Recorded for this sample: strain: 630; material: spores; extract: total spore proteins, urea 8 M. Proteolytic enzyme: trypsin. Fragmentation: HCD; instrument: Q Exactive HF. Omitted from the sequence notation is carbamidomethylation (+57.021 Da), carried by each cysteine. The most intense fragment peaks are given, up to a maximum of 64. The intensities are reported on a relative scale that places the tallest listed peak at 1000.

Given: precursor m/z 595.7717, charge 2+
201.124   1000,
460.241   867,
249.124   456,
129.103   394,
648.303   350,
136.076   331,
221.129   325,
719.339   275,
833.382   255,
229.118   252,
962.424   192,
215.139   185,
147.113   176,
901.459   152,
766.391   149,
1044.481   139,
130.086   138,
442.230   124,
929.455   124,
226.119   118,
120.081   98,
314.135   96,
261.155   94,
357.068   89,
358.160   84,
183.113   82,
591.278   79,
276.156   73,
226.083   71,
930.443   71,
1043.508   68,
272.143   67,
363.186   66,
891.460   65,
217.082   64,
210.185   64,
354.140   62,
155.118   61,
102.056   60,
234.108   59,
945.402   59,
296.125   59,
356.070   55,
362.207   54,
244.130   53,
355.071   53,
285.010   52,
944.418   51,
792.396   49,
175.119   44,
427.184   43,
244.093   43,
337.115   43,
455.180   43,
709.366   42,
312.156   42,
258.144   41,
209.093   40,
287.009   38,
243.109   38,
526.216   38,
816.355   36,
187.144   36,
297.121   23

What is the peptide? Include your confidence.
N(+0.98)LENAGMPSEK
Certainty: 0.95
Could also be: none close

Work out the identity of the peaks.
imm E at 102.056 | y1-H2O at 129.103 | y1-NH3 at 130.086 | y1 at 147.113 | a2 at 201.124 | internal SE at 217.082 | internal EN-H2O at 226.083 | b2 at 229.118 | internal NAG at 243.109 | internal EN at 244.093 | y2-H2O at 258.144 | y2 at 276.156 | internal PSE-H2O at 296.125 | internal PSE at 314.135 | b3 at 358.160 | y3 at 363.186 | y4-H2O at 442.230 | b4-NH3 at 455.180 | y4 at 460.241 | b5-NH3 at 526.216 | y5 at 591.278 | y6 at 648.303 | y7 at 719.339 | y8-NH3 at 816.355 | y8 at 833.382 | y9-H2O at 944.418 | y9-NH3 at 945.402 | y9 at 962.424

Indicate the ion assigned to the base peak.
That peak, m/z 201.124, is a2: the first 2 residues (NL), charge 1+, minus CO.

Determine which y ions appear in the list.
y1, y2, y3, y4, y5, y6, y7, y8 and y9.

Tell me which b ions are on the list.
b2 and b3.